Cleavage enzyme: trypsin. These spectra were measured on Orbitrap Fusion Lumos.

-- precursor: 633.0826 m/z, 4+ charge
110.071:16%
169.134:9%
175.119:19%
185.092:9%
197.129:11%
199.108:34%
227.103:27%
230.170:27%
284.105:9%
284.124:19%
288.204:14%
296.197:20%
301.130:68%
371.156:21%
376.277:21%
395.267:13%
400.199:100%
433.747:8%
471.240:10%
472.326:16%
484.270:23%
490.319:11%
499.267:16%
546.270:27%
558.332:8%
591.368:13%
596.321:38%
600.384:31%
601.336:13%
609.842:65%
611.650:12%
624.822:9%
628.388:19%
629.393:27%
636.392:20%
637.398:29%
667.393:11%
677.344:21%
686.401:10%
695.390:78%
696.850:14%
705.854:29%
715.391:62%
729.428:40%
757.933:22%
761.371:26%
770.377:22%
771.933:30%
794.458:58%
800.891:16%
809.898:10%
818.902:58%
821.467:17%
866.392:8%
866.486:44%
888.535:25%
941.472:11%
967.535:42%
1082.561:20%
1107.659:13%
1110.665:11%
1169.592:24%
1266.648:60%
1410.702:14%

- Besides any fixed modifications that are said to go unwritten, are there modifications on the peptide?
  No modification to report.

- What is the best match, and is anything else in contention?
  YHVPVVVVPEGSPSDTHEQAILR
Estimated confidence: very strong
Other candidates: n/a

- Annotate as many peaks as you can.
  - 110.071: immonium H
- 169.134: internal-VP-CO
- 175.119: y1
- 185.092: internal-SP
- 197.129: internal-VP
- 199.108: internal-PE-CO
- 227.103: internal-PE
- 284.124: internal-PEG
- 288.204: y2
- 296.197: internal-VPV
- 301.130: b2
- 371.156: internal-PEGS
- 395.267: internal-VPVV
- 400.199: b3
- 433.747: y7++
- 472.326: y4
- 484.270: y8++
- 546.270: y15+++
- 596.321: b5
- 600.384: y5
- 624.822: y11-H2O++
- 667.393: a6
- 677.344: y12++
- 695.390: b6
- 696.850: y13-H2O++
- 705.854: y13++
- 729.428: y6
- 761.371: y14-H2O++
- 770.377: y14++
- 794.458: b7
- 809.898: y15-H2O++
- 818.902: y15++
- 866.486: y7
- 967.535: y8
- 1082.561: y9
- 1169.592: y10
- 1266.648: y11
- 1410.702: y13

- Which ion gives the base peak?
  The signal at m/z 400.199 corresponds to b3, namely the first 3 residues (YHV), charge 1+.